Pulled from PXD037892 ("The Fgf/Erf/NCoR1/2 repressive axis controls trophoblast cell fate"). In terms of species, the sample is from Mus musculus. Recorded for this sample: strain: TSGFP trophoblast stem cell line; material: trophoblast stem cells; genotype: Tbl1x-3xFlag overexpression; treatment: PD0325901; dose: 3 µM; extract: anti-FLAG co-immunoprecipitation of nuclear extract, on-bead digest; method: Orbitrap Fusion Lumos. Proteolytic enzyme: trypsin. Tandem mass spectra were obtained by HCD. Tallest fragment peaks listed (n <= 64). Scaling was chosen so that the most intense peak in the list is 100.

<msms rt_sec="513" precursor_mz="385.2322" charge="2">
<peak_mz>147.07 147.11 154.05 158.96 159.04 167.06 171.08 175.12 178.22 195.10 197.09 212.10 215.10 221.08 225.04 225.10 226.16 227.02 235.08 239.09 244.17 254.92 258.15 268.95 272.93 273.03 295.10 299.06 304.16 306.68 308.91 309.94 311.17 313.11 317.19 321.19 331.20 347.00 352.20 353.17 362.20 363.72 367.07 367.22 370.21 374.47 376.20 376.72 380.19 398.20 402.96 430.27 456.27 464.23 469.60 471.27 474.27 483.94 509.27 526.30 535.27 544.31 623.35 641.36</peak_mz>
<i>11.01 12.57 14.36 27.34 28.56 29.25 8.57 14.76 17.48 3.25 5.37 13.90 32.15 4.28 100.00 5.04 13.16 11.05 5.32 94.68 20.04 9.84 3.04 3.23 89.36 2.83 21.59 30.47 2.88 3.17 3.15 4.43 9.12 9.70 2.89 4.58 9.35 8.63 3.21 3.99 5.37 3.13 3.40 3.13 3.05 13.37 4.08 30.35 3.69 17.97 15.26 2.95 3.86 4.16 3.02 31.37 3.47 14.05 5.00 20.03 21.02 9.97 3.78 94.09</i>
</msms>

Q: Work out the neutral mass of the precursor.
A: 768.450 Da. Working: subtract the proton mass 1.00728 from the m/z, then multiply by 2.

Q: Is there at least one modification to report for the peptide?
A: No, nothing to report.

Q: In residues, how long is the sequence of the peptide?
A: 7 residues.

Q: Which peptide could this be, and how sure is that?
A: KPNVSPK - 98%

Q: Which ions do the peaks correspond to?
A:
147.11	y1
226.16	b2
244.17	y2
311.17	internal PNV
321.19	y6^2
331.20	y3
376.72	precursor-17^2
398.20	internal PNVS
430.27	y4
509.27	b5-17
526.30	b5
544.31	y5
623.35	b6
641.36	y6

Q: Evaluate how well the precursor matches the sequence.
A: From the calculated m/z, 385.2320, an error of +0.6 ppm follows.